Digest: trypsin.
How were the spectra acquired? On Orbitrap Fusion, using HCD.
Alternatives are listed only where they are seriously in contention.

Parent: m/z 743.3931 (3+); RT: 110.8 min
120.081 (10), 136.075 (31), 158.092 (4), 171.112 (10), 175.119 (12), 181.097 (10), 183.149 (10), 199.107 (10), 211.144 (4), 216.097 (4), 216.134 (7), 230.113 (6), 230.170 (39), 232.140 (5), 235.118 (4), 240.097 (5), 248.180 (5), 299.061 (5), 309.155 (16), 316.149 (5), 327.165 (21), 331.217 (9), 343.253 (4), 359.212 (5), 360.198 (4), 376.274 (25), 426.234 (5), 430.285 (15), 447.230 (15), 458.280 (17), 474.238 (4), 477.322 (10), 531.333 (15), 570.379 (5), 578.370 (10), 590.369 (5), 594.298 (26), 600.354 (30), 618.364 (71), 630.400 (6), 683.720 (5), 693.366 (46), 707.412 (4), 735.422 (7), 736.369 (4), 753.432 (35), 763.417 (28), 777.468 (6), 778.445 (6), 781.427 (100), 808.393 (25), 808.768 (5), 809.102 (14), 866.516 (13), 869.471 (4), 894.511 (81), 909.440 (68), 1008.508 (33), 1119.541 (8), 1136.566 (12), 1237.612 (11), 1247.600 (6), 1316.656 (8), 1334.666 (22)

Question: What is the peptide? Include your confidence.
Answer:
1) [TMT6plex]-TVTSYLPTQVTDVFSQGR | 99%

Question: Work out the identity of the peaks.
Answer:
120.081: immonium F
136.075: immonium Y
158.092: y1-NH3
171.112: PT-CO internal
175.119: y1
181.097: PT-H2O internal
183.149: LP-CO internal
199.107: PT internal
211.144: LP internal
216.097: SQ internal
230.113: TQ internal
230.170: intact tag
232.140: y2
309.155: PTQ-H2O internal
316.149: VTD internal
327.165: PTQ internal
331.217: b1
360.198: y3
426.234: PTQV internal
430.285: b2
447.230: y4
531.333: b3
590.369: a4
594.298: y5
600.354: b4-H2O
618.364: b4
693.366: y6
753.432: a5
763.417: b5-H2O
781.427: b5
808.393: y7
866.516: a6
894.511: b6
909.440: y8
1008.508: y9
1119.541: y10-NH3
1136.566: y10
1237.612: y11
1316.656: y12-H2O
1334.666: y12

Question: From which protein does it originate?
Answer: Autophagy-related 18a, isoform E (Atg18a, M9PER1), residues 290 to 307.

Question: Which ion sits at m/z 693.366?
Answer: It is y6 at m/z 693.366: the last 6 residues (VFSQGR), charge 1+.

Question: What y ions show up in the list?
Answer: y1, y2, y3, y4, y5, y6, y7, y8, y9, y10, y11 and y12.